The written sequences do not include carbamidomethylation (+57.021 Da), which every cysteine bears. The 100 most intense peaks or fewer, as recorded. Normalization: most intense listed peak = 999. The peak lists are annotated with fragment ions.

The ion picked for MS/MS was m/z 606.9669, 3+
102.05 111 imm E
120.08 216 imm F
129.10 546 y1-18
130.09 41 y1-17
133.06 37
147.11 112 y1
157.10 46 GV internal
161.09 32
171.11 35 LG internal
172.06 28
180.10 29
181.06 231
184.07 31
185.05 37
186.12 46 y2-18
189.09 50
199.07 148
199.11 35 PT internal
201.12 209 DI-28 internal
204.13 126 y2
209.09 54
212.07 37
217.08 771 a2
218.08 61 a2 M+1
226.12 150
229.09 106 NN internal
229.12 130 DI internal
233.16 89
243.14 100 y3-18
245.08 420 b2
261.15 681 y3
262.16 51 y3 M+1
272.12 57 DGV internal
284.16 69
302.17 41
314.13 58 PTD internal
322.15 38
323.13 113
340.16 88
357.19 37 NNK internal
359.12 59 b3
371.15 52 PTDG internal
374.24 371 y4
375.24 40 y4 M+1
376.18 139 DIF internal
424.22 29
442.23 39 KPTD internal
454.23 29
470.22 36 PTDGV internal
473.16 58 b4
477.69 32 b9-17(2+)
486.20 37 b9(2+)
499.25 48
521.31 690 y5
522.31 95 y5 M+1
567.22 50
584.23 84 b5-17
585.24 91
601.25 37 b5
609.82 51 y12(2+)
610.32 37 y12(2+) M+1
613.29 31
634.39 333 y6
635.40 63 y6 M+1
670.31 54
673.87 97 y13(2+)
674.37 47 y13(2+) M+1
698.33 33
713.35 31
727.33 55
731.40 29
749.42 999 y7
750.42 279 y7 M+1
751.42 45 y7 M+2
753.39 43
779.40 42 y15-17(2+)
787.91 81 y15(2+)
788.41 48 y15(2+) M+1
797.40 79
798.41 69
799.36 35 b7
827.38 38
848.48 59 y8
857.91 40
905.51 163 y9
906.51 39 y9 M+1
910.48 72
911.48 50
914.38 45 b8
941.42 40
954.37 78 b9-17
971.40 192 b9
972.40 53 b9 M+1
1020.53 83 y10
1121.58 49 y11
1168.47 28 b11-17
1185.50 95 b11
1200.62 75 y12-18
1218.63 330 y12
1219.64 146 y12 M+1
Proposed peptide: DENNKPTDGVDIFLGGK
Match confidence: near certain, 99%
Other contenders: none close
Modified residues: none; Calculated monoisotopic mass: 1817.8796 Da; Intensity explained: 81%; Bond coverage: 15 of 16; Species: Marchantia polymorpha

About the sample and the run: Organism of origin: Marchantia polymorpha. Sample conditions: run type: fraction series; material: thallus with rhizoids; pooled conditions: Tak-1, Tak-2, Mpfer-1, Mpmri-1; extract: strong cation exchange fractionation; fraction: SCX fraction 5. Protease used: trypsin. MS/MS on Q Exactive Plus, fragmentation by HCD.